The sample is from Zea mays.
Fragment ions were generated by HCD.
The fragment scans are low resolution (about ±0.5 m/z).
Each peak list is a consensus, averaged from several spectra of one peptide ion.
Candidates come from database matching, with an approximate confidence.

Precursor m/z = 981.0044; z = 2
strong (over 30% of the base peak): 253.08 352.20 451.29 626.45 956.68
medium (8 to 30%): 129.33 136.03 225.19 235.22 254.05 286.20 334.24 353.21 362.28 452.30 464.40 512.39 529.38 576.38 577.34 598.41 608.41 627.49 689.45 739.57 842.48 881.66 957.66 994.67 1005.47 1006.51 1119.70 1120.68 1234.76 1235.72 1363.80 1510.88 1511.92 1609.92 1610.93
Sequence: DHVVFEDYPGLITITGGK
Confidence in the match: very high, 99%
Monoisotopic mass: 1959.9942 Da
Intensity explained: 69%
Peaks accounted for: 136.03: immonium Y | 225.19: a2 | 235.22: b2-H2O | 253.08: b2 | 334.24: b3-H2O | 352.20: b3 | 353.21: b3 iso1 | 362.28: y4 | 451.29: b4 | 452.30: b4 iso1 | 576.38: y6 | 598.41: b5 | 689.45: y7 | 842.48: b7 | 956.68: y10 | 957.66: y10 iso1 | 1005.47: b8 | 1006.51: b8 iso1 | 1119.70: y11 | 1234.76: y12 | 1235.72: y12 iso1 | 1363.80: y13 | 1510.88: y14 | 1511.92: y14 iso1 | 1609.92: y15 | 1610.93: y15 iso1